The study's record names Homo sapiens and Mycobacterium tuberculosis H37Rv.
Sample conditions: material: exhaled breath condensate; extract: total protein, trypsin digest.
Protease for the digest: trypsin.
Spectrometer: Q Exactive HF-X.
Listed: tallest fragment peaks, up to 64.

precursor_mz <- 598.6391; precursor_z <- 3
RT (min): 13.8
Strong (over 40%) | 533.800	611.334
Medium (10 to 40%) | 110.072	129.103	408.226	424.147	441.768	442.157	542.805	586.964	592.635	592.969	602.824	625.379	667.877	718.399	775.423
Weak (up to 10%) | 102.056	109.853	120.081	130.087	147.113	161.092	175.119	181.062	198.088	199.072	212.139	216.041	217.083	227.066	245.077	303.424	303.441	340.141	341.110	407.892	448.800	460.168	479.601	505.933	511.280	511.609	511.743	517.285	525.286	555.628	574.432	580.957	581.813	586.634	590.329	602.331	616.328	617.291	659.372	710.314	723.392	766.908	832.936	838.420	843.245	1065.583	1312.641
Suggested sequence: EDNTIHW[Oxidation]TRPQKPR - 90%
Explained intensity: 71%
Cleavages seen: 9 of 13
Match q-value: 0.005
Protein match: Alpha-2-macroglobulin (A2M, Q7SIH1)
Taxon: Bos taurus
What each peak is: y9++ 611.33 | y8-H2O++ 533.80 | precursor-NH3+++ 592.97 | y10++ 667.88 | precursor-H2O+++ 592.64 | y8++ 542.81 | imm(H) 110.07 | y12++ 775.42 | b4-H2O 442.16 | y7++ 441.77 | y11++ 718.40 | y9-NH3++ 602.82 | y5 625.38 | y1 175.12 | y12+++ 517.29 | b2-H2O 227.07 | b3-H2O 341.11 | y9-H2O++ 602.33 | y13++ 832.94 | a1 102.06 | b2 245.08 | b4 460.17 | b6 710.31 | y12-NH3++ 766.91 | a2 217.08 | HW[Oxidation] internal 340.14 | y13+++ 555.63